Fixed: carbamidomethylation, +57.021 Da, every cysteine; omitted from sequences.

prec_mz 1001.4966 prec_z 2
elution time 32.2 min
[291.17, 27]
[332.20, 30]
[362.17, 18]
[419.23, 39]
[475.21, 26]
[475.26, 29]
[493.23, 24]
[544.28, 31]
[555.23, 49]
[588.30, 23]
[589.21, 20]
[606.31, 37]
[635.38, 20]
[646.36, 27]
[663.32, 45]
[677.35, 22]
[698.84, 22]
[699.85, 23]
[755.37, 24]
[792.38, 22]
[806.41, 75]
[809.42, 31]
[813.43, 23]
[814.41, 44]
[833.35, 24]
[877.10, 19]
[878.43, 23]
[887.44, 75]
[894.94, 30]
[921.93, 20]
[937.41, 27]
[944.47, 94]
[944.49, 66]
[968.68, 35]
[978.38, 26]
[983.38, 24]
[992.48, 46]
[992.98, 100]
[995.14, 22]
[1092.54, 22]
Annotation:
291.17	y3 +SGK
419.23	y4 +Q
646.36	y6 +NL
663.32	y12^2
698.84	y13^2 +A
755.37	y14^2 +I
887.44	y16^2 +YT
493.23	b4
606.31	b5 +I
677.35	b6 +A
814.41	b7 +H
792.38	b14^2
878.43	y16-H2O^2
475.21	b4-H2O
588.30	b5-H2O
992.48	precursor-H2O^2
992.98	precursor-NH3^2
Call: DLYTIAHENGELNLQSGK - strong
Modifications: none | Chemical formula: C86H136N24O31 | Theoretical neutral mass: 2000.9803 Da | Precursor mass error: -0.8 ppm | Bond coverage: 8 of 17 | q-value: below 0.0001 | Precursor neutral mass: 2000.979 Da | Order not fixed by the main ion series: D1-L2, Y3-T4, E8-L12, N13-L14, S16-K18

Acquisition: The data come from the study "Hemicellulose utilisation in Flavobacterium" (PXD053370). The sample was taken from Flavobacterium sp. F52. Recorded for this sample: strain: DSM2064 (UW101); material: whole cells; medium: minimal A medium with xyloglucan. Proteins were cut into peptides with trypsin. Acquisition instrument: Orbitrap Fusion.